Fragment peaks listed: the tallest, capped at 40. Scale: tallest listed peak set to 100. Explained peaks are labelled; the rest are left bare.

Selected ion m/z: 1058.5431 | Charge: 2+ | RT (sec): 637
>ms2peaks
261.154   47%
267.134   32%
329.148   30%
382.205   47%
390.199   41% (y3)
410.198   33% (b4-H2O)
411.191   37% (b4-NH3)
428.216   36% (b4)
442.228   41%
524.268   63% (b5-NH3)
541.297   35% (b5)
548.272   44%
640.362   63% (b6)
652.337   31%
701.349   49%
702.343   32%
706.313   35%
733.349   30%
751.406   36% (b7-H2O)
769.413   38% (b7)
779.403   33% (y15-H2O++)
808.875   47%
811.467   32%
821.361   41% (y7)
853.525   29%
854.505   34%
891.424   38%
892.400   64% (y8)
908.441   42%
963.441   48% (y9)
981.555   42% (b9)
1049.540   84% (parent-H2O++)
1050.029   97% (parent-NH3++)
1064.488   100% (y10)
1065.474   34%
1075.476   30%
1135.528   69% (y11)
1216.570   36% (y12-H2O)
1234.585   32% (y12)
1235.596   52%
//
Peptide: EQGIIVELVATAADNTTNEK
P(correct): 0.99
Calculated monoisotopic mass: 2115.0695 Da | Intensity explained: 58% | Bonds covered: 11 of 19 | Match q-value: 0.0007 | Protein match: Lipoprotein (Cthe_1555, A3DFQ2) | Taxon: Acetivibrio thermocellus | Precursor neutral mass: 2115.072 Da

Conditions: Organism of origin: Acetivibrio thermocellus DSM 2360. The sample: strain: DSM 2360; material: secretome; medium: MTC medium with cellobiose. Digest: trypsin. Mass spectrometer: timsTOF HT.